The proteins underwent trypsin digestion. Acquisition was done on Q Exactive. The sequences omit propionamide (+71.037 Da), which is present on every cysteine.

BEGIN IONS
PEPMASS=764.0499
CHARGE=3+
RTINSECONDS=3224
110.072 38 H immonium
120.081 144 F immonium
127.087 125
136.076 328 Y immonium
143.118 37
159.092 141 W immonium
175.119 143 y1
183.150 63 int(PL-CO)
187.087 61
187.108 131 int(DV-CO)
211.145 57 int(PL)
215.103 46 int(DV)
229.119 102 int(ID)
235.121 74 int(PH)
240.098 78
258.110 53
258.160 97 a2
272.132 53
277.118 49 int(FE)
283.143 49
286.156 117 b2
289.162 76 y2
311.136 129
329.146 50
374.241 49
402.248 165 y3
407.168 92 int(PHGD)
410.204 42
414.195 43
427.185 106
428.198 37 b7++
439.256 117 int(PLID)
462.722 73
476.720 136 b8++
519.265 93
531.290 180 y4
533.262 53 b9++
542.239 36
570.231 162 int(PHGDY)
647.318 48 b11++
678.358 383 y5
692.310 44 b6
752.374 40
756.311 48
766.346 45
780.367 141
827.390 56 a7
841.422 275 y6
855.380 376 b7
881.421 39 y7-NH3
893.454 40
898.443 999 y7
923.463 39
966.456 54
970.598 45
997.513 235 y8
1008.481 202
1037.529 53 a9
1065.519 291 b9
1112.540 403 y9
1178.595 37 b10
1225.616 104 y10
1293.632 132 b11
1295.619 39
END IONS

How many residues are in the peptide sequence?
The peptide has 19 residues.

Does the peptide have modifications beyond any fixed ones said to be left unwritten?
No, none to report.

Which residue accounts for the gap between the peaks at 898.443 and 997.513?
The difference is 99.070, which corresponds to valine (V), residue mass 99.068.

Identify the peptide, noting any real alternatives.
- VWPHGDYPLIDVGYFELNR (confidence 99%)

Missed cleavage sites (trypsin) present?
None present.